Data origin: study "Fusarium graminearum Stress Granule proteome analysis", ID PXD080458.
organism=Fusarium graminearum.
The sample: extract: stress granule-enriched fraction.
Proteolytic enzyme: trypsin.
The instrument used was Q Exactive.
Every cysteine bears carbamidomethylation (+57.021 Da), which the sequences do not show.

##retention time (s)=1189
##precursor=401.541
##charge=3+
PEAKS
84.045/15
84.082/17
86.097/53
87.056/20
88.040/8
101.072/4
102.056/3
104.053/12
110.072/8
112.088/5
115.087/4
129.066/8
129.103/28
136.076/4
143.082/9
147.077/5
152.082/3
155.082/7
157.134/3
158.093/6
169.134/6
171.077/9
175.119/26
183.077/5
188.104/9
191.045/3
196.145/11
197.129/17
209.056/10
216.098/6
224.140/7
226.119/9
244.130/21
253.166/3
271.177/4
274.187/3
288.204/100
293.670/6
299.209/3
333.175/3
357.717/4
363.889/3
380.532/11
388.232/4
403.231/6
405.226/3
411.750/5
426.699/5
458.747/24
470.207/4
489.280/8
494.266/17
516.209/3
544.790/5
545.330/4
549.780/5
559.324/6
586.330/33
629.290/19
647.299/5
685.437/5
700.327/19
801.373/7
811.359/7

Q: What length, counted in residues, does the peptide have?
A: A total of 10 residues.

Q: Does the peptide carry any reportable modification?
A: No, there is none to report.

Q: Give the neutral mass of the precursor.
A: With 1.00728 as the proton mass, (m/z − 1.00728) × 3 = 1201.601 Da.

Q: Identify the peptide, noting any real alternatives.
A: {"NTALRDEDLR": "confident, 99%"}

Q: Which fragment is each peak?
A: y2 at 288.20; Imm-L/I at 86.10; y1 at 175.12; y7++ at 458.75; a1 at 87.06; y5-H2O at 629.29; y8++ at 494.27; Imm-E-H2O at 84.05; a2 at 188.10; Imm-D at 88.04; b2 at 216.10; y1-NH3 at 158.09; y3 at 403.23; y9++ at 544.79; y5 at 647.30; Imm-R-NH3 at 112.09; y2-NH3 at 271.18; internal-RDED at 516.21; Imm-E at 102.06

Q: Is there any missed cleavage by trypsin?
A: Yes; the enzyme missed 1, after R5.

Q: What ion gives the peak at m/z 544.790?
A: Peak m/z 544.790 -> y9++: the last 9 residues (TALRDEDLR), charge 2+.

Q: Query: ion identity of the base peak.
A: You are looking at y2 at m/z 288.204, which corresponds to the last 2 residues (LR), charge 1+.